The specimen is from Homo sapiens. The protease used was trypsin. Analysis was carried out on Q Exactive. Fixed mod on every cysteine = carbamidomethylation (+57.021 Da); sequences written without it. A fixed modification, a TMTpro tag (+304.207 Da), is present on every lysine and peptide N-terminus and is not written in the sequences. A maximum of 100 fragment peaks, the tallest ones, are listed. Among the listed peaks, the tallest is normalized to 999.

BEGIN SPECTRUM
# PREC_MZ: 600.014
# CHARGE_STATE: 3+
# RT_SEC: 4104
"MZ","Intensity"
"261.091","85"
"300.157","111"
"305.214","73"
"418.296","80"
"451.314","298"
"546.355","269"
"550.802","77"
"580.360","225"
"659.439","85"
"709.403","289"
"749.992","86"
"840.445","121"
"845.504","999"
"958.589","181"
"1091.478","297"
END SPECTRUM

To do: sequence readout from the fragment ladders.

Neutral precursor mass: 1797.020 Da, from m/z 600.014 at charge 3+.

y fragments, read from the C-terminus, starting with one water and one proton (19.018):
y1 451.314: +432.296 = K(+304.21)
y2 580.360: +129.046 = E
y3 709.403: +129.043 = E
y4 840.445: +131.042 = M
Remainder from the last y ion to MH+: 957.58 = a gap (residues unknown)

b series (read from the N-terminus; start 1.007, a proton):
b1 418.296: +417.289 = L/I with the terminal +304.21
b2 546.355: +128.059 = Q
b3 659.439: +113.084 = L/I
b(n) 845.504: +186.065 = a gap, perhaps W, or A + D, or E + G
b(n) 958.589: +113.085 = L/I

Combined: LQL[186.065 Da]LMEEK. These steps give only the mass of each gap. L is written for L/I.

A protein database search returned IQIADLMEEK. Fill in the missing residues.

AD weighs 186.064, for the gap of 186.065.
Peptide mass: 1797.020 Da (calculated).

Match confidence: very strong, 99%
Interpreted peaks: {"451.31": "y1", "580.36": "y2", "709.40": "y3", "840.45": "y4", "418.30": "b1", "546.36": "b2", "659.44": "b3", "845.50": "b5", "958.59": "b6", "261.09": "ME internal", "305.21": "cleaved tag"}